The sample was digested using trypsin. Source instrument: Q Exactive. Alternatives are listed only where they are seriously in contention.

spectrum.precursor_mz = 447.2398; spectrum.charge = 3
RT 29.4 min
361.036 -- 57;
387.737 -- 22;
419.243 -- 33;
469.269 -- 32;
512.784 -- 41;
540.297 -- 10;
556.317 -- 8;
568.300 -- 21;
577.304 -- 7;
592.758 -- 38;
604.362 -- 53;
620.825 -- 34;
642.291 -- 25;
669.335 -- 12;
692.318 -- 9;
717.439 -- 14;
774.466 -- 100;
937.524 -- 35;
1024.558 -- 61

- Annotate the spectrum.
  y(3)+ +FPR at 419.243; y(4)+ +K(cam) at 604.362; y(5)+ +L at 717.439; y(6)+ +G at 774.466; y(6)++ at 387.737; y(7)+ +Y at 937.524; y(7)++ at 469.269; y(8)+ +S at 1024.558; y(8)++ at 512.784; y(9)++ +E at 577.304; y(10)++ +S at 620.825; y(9)-H2O++ at 568.300

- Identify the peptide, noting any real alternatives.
  VSESYGLK(cam)FPR
Certainty: good, 90%

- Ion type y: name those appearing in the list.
  y3, y4, y5, y6, y7, y8, y9 and y10.

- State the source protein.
  Uncharacterized aarF domain-containing protein kinase At5g05200, chloroplastic (At5g05200, Q9ASX5), residues 483 to 493; the same sequence is also encoded elsewhere (other genes: 2).